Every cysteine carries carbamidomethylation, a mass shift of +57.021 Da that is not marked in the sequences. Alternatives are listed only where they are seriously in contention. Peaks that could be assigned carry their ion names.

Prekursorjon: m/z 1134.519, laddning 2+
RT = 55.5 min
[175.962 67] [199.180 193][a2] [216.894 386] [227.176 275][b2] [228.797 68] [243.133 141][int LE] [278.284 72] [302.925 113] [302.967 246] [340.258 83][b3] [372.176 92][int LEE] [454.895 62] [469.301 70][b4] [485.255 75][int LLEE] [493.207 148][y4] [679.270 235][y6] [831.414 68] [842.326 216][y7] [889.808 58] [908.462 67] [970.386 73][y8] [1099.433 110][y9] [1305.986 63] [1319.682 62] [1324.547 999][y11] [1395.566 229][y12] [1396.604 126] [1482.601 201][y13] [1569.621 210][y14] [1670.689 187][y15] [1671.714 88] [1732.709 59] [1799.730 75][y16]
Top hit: LLLEETSSAPQEQYGECGEK
Confidence in the match: almost certain
Other candidates: none in contention
Elemental formula: C95H150N24O38S
Theoretical neutral mass: 2267.0264 Da
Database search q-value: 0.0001
From protein: Histone acetyltransferase KAT6A (KAT6A, Q92794)
Position in protein: 886-905
Protein's organism: Homo sapiens
Observed mass: 2267.023 Da
Residues whose order the peaks leave open: P10-Q11, G15-E16, C17-K20

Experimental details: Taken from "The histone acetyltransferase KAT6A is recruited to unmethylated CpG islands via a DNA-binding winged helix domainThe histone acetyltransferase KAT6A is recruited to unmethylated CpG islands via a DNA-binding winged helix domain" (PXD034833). organism=Homo sapiens. Affinity purification–mass spectrometry to identify interaction partners of the histone acetyltransferase KAT6A. FLAG-HA-tagged wild-type KAT6A, a winged helix WH1 KQ-AA DNA-binding mutant and a FLAG-HA-GFP control were stably expressed in HEK293 cells and immunoprecipitated, in biological triplicates. Whole cell NP-40 extracts; FLAG M2 agarose immunoprecipitation; on-bead trypsin digestion after reduction/alkylation; nanoLC C18 25 cm, 50-min gradient; Q Exactive HF data-dependent top10 acquisition, label free. Experimental condition: strain: HEK293; material: cells; extract: FLAG immunoprecipitation. Enzymatic digestion was performed using trypsin. The spectra come from Q Exactive HF, and fragmentation was by HCD.